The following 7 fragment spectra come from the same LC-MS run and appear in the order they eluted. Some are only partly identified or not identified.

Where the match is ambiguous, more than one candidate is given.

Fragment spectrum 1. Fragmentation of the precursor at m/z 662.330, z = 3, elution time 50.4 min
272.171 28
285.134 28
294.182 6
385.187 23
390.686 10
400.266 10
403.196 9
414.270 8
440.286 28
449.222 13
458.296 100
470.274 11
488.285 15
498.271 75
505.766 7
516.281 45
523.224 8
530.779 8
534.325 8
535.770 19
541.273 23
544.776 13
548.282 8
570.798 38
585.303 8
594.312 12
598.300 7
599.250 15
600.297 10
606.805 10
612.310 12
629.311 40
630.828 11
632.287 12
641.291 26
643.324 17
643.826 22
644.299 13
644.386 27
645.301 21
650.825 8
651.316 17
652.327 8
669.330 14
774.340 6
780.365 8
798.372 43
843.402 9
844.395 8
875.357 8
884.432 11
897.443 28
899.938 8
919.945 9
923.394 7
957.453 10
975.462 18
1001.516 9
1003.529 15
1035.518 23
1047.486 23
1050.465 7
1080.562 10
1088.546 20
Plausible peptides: {"VSIDKDN(deam)TTIVEGAGEHAK": "highly likely, 95%"}
Annotation: y8-H2O^2 (390.686), y9^2 (449.222), y10^2 (505.766), b10-H2O^2 (535.770), y5 (541.273), b10^2 (544.776), b11-H2O^2 (585.303), b11^2 (594.312), y12-NH3^2 (598.300), y17^3 (600.297), y6 (612.310), y18^3 (629.311), y7-H2O (651.316), y7 (669.330), y8-H2O (780.365), y8 (798.372), y16^2 (843.402), y9 (897.443), y17^2 (899.938), b18^2 (919.945), b9-H2O (957.453), b9 (975.462), b10 (1088.546)

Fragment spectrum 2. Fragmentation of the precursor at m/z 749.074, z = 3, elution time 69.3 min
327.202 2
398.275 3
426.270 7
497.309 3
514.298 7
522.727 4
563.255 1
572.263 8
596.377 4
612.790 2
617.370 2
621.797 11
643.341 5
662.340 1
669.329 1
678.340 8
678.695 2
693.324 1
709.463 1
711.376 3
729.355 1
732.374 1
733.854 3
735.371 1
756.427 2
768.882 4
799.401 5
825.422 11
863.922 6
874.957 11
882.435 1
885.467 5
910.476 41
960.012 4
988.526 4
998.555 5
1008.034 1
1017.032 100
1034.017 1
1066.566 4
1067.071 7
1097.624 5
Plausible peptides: {"IVGGVAVIN(deam)VGAATETEMKEKK": "more likely than not, 80%"}
Annotation: b4 (327.202), a5 (398.275), b5 (426.270), b6 (497.309), b7 (596.377), b8 (709.463), y21^3 (711.376), y14^2 (768.882), y15^2 (825.422), y16^2 (874.957), y17^2 (910.476), y18^2 (960.012), y19^2 (988.526), y20-H2O^2 (1008.034), y20^2 (1017.032), y21^2 (1066.566), y21^2 isotope (1067.071)

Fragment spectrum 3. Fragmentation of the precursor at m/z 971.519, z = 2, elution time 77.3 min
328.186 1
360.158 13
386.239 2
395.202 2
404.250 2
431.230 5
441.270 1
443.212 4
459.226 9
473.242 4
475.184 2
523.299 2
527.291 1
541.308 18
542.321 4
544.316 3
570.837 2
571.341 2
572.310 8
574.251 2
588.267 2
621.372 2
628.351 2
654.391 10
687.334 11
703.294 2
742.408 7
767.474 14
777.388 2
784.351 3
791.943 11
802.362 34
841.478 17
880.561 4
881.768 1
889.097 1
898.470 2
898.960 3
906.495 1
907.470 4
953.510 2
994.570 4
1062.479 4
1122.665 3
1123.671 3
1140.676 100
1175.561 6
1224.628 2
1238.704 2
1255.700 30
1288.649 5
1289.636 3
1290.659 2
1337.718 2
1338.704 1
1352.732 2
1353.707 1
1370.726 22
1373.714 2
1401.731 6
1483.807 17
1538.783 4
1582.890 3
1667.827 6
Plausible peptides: {"MEVVLDN(deam)PYILIHEKK": "almost certain, 99%"}
Annotation: internal EVV (328.186), b3 (360.158), y3-H2O (386.239), internal HEK (395.202), y3 (404.250), a4 (431.230), internal EVVL (441.270), internal VLDN(deam) (443.212), b4 (459.226), y4-H2O (523.299), y4 (541.308), a5 (544.316), y9^2 (570.837), y9^2 isotope (571.341), b5 (572.310), y10^2 (628.351), y5 (654.391), b6 (687.334), y12^2 (742.408), y6 (767.474), b7-H2O (784.351), y13^2 (791.943), b7 (802.362), y14^2 (841.478), y7 (880.561), b15^2 (898.470), b9 (1062.479), y9-H2O (1122.665), y9-H2O isotope (1123.671), y9 (1140.676), b10 (1175.561), y10 (1255.700), b11 (1288.649), y11-NH3 (1353.707), y11 (1370.726), b12 (1401.731), y12 (1483.807), b13 (1538.783), y13 (1582.890), b14 (1667.827)

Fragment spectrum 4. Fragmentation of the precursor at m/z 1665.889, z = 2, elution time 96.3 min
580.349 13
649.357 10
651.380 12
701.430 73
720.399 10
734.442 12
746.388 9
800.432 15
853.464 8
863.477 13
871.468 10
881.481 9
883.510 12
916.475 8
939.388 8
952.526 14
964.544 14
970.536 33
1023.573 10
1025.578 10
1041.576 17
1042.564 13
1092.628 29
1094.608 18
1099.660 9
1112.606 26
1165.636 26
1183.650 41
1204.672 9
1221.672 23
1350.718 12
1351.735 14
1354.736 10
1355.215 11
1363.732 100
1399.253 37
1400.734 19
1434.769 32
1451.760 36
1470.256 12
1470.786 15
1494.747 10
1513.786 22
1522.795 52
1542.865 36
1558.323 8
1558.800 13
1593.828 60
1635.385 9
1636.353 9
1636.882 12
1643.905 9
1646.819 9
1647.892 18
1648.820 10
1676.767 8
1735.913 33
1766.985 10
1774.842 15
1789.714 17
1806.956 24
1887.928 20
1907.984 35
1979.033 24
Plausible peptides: {"FGVSAAAPVAVAAAPAATAAAAATEEKTEFDVILK as its M+1 isotope": "almost certain, 99%"}
Annotation: y6 (734.442), b9 (800.432), b10-H2O (853.464), y7 (863.477), b10 (871.468), b11-H2O (952.526), y8 (964.544), b11 (970.536), b12-H2O (1023.573), b12 (1041.576), y9 (1092.628), b13-H2O (1094.608), b13 (1112.606), b14-H2O (1165.636), b14 (1183.650), y10 (1221.672), y11 (1350.718), b16 (1351.735), y28-H2O^2 (1354.736), y28-NH3^2 (1355.215), y28^2 (1363.732), y29^2 (1399.253), y30^2 (1434.769), y12 (1451.760), b32-H2O^2 (1470.256), y32^2 (1513.786), y13 (1522.795), y14 (1593.828), b20-H2O (1647.892), y16 (1735.913), y17 (1806.956), y18 (1907.984), y19 (1979.033)

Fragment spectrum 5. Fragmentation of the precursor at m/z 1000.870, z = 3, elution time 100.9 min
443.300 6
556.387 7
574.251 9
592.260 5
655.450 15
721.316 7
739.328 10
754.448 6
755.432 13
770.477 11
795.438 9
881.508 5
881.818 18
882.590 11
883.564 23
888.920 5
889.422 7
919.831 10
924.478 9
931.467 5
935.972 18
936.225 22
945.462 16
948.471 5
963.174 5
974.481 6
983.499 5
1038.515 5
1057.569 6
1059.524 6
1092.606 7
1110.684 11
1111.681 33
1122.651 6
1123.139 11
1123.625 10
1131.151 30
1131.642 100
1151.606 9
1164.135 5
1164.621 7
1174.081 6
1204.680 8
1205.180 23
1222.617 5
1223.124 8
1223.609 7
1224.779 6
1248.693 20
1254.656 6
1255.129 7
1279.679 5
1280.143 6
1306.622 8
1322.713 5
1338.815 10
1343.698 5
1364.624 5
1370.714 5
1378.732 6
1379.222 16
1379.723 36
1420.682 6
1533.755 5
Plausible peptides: {"LEDFSFPENKVNIENLLDLN(deam)VIKAPK": "almost certain, 99%"}
Annotation: y4 (443.300), y5 (556.387), b5-H2O (574.251), b5 (592.260), y6 (655.450), b6-H2O (721.316), b6 (739.328), y7 (770.477), y23^3 (881.818), y8 (883.564), b15^2 (888.920), b15^2 isotope (889.422), b16^2 (945.462), y25^3 (963.174), b18^2 (1059.524), y10 (1111.681), y20-H2O^2 (1122.651), y20-NH3^2 (1123.139), y20^2 (1131.642), y21^2 (1205.180), b21^2 (1223.124), y11 (1224.779), y22^2 (1248.693), b22^2 (1279.679), b11 (1306.622), y12 (1338.815), b23^2 (1343.698), b24-NH3^2 (1370.714), b24^2 (1379.222), y24^2 (1379.723), b12 (1420.682), b13 (1533.755)

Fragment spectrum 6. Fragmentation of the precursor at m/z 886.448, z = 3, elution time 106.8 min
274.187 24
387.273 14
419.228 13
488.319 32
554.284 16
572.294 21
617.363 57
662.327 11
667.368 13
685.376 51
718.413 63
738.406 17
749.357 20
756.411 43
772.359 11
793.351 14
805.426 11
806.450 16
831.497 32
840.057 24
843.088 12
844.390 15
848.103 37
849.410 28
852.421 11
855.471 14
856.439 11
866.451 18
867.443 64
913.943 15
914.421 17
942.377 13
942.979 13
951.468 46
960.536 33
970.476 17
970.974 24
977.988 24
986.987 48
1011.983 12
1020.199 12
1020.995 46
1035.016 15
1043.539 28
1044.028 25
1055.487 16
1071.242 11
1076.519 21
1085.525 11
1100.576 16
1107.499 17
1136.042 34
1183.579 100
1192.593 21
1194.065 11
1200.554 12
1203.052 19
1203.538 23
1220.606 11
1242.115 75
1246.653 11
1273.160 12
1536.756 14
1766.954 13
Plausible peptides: {"TEDLLIAQ(deam)PDTGEQ(deam)ALEITETLVR": "more likely than not, 75%"}
Annotation: y2 (274.187), y3 (387.273), y4 (488.319), b5-H2O (554.284), b5 (572.294), y5 (617.363), b6-H2O (667.368), b6 (685.376), y6 (718.413), b7-H2O (738.406), b7 (756.411), y7 (831.497), b8-H2O (867.443), y17^2 (951.468), y8 (960.536), y18-H2O^2 (977.988), y18^2 (986.987), y19-NH3^2 (1035.016), y19^2 (1043.539)

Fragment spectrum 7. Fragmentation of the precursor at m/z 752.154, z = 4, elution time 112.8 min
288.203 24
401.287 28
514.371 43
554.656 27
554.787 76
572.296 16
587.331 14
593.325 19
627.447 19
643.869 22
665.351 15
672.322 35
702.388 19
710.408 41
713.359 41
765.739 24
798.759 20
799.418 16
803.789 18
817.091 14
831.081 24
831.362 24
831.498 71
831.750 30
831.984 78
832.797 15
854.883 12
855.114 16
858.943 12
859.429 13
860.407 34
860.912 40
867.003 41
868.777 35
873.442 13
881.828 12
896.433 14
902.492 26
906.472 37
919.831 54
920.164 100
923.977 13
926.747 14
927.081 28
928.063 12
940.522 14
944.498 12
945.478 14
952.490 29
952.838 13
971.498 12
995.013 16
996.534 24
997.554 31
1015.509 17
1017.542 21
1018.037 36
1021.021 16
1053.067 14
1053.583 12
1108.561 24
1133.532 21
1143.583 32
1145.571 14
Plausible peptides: {"EGLPTLVGDEGGFAPSLASHEEAILLLLR as its M+1 isotope": "highly likely, 90%"}
Annotation: y2 (288.203), y3 (401.287), y4 (514.371), y15^3 (554.656), b6-H2O (593.325), y5 (627.447), b7 (710.408), y22^3 (765.739), y23^3 (798.759), y16^2 (867.003), y26^3 (902.492), y17^2 (940.522), y19^2 (997.554), y20-H2O^2 (1053.067)

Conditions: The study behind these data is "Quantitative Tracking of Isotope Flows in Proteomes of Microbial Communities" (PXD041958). Chemoautotrophic acid mine drainage biofilms grown in laboratory bioreactors with (15NH4)2SO4 as nitrogen source; whole-cell protein extract digested and analysed by LC-MS/MS on an LTQ Orbitrap Velos with Orbitrap MS2. The sample: organism: acid mine drainage microbial community; material: biofilm; time: time point 0; setting: laboratory bioreactor, 40 °C, aerobic. Digestion protease: trypsin. Fragmentation: CID; instrument: LTQ Orbitrap Velos.